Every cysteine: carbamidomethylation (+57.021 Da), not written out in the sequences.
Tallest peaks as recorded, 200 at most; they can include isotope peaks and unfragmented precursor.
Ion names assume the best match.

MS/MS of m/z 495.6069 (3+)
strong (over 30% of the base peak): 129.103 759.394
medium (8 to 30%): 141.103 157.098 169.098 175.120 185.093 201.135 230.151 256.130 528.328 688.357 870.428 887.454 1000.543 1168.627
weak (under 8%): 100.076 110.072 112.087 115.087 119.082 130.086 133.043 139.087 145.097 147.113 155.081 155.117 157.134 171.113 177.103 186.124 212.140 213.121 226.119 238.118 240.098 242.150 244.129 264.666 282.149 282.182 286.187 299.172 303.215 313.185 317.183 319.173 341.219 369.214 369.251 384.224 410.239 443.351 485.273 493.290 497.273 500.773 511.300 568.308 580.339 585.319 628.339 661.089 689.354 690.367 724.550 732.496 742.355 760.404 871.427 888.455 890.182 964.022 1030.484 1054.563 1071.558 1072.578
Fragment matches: 175.120 y1 +R, 303.215 y2 +K, 528.328 y4 +PQ, 264.666 y4²⁺, 688.357 y5 +C, 759.394 y6 +A, 887.454 y7 +Q, 1000.543 y8 +L, 500.773 y8²⁺, 1168.627 y10 +PA, 628.339 y11²⁺ +S, 230.151 b2 +TK, 317.183 b3 +S, 485.273 b5 +PA, 286.187 y2-NH3, 511.300 y4-NH3, 870.428 y7-NH3, 212.140 b2-H2O, 213.121 b2-NH3, 299.172 b3-H2O, 141.103 internal PA-CO, 157.098 internal SP-CO, 169.098 internal PA, 185.093 internal SP, 226.119 internal PQ, 238.118 internal SPA-H2O, 242.150 internal LQ, 256.130 internal SPA, 282.182 internal PAL, 313.185 internal KSP, 369.214 internal SPAL, 384.224 internal KSPA, 410.239 internal PALQ, 112.087 imm. R-NH3, 133.043 imm. C(cam), 760.404 y6 iso1, 871.427 y7-NH3 iso1, 888.455 y7 iso1
Shortlist:
  TKSPALQACPQKR	0.98
Formula: C62H109N21O19S
Error: +4.0 ppm
Explained intensity: 63%
Cleavages seen: 9 of 12

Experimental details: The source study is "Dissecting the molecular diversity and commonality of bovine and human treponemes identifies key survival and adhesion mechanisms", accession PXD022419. Sample conditions: material: cell pellet. The protein sample was treated with trypsin for digestion. Mass spectrometer used: Q Exactive.